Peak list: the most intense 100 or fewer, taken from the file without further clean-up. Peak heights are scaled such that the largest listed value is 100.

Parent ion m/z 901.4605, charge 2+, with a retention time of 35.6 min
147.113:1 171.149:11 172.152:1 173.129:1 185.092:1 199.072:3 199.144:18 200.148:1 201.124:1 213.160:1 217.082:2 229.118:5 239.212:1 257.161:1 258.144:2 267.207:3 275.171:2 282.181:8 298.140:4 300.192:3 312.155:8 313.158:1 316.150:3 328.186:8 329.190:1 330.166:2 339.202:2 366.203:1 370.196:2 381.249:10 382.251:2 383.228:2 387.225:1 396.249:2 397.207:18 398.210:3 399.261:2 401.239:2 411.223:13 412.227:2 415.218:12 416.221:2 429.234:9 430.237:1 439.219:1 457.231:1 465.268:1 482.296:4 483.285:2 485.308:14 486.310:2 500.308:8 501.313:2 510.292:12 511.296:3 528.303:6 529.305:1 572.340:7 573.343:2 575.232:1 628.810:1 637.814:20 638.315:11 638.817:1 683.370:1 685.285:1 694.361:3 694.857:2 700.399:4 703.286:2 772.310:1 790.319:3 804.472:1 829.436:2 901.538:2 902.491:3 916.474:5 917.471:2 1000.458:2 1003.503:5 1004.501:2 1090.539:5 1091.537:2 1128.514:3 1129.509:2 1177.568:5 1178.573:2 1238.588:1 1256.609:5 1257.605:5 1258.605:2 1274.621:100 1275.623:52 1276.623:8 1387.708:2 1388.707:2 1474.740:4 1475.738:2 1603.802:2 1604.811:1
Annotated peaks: 147.11 y1 +K | 275.17 y2 +Q | 485.31 y4 +PL | 572.34 y5 +S | 700.40 y6 +Q | 829.44 y7 +E | 916.47 y8 +S | 1003.50 y9 +S | 1090.54 y10 +S | 1177.57 y11 +S | 1274.62 y12 +P | 637.81 y12++ | 1387.71 y13 +L | 694.36 y13++ | 1474.74 y14 +S | 199.14 b2 +VV | 328.19 b3 +E | 415.22 b4 +S | 528.30 b5 +L | 257.16 y2-H2O | 258.14 y2-NH3 | 683.37 y6-NH3 | 1256.61 y12-H2O | 628.81 y12-H2O++ | 397.21 b4-H2O | 510.29 b5-H2O | 171.15 a2 | 300.19 a3 | 387.23 a4 | 500.31 a5 | 173.13 int. SL-CO | 185.09 int. PS | 199.07 int. ES-H2O | 201.12 int. SL | 217.08 int. ES | 229.12 int. VE | 298.14 int. VES-H2O | 312.16 int. ESL-H2O | 316.15 int. VES | 330.17 int. ESL | 339.20 int. PLQ | 429.23 int. VESL | 575.23 int. PSSSSE | 172.15 a2 isotope | 200.15 b2 isotope | 313.16 int. ESL-H2O isotope | 329.19 b3 isotope | 398.21 b4-H2O isotope | 416.22 b4 isotope | 430.24 int. VESL isotope | 486.31 y4 isotope | 501.31 a5 isotope | 511.30 b5-H2O isotope | 529.31 b5 isotope | 573.34 y5 isotope | 638.32 y12++ isotope | 638.82 y12++ 2nd isotope | 694.86 y13++ isotope | 917.47 y8 isotope | 1004.50 y9 isotope | 1091.54 y10 isotope | 1178.57 y11 isotope | 1257.61 y12-H2O isotope | 1258.61 y12-H2O 2nd isotope | 1275.62 y12 isotope | 1276.62 y12 2nd isotope | 1388.71 y13 isotope | 1475.74 y14 isotope
Peptide: VVESLPSSSSEQSPLQK [99%]
Mods: none; Calculated monoisotopic mass: 1800.9105 Da; Error: -2.3 ppm; Matched intensity: 84%; Bond coverage: 14 of 16; Observed mass: 1800.906 Da; Order not shown by the fragments: P14-L15

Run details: Biological source: Homo sapiens. Proteins were cut into peptides with trypsin. Ions fragmented via HCD.